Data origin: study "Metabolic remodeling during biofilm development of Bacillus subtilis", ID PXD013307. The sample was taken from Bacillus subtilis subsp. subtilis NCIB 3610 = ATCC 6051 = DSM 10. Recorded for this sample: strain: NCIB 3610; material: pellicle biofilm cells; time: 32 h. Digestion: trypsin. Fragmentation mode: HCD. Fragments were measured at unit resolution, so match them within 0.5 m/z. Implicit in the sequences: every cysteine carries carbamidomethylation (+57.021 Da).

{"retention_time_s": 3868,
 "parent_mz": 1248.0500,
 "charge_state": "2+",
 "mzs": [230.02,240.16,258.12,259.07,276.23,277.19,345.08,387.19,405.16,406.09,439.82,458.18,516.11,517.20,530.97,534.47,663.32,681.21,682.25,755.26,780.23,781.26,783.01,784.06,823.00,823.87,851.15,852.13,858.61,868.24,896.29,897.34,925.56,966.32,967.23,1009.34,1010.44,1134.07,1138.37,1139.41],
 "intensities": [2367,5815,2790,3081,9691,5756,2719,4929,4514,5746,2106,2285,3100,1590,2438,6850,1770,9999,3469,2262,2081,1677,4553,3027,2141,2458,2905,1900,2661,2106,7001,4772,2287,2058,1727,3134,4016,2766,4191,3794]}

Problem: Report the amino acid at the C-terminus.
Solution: That is glutamate (E).

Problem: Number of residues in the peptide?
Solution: Residues: 20.

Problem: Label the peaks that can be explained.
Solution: 276.23 -> y(2) | 405.16 -> y(3) | 681.21 -> y(5) | 780.23 -> y(6) | 966.32 -> y(8) | 925.56 -> y(15) 2+ | 230.02 -> b(2) | 345.08 -> b(3) | 530.97 -> b(4) | 896.29 -> b(7) | 1009.34 -> b(8) | 1138.37 -> b(9) | 823.00 -> b(13) 2+ | 258.12 -> y(2)-H2O | 663.32 -> y(5)-H2O | 755.26 -> a(6) | 868.24 -> a(7) | 682.25 -> y(5) M+1 | 897.34 -> b(7) M+1 | 1139.41 -> b(9) M+1

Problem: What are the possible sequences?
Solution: NDDWDHLLEYEVDAVFEEKE
Chance of being right: 99%

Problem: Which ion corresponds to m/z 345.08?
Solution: It is b(3) at m/z 345.08: the first 3 residues (NDD), charge 1+.

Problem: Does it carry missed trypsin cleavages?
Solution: 1 altogether: after K19.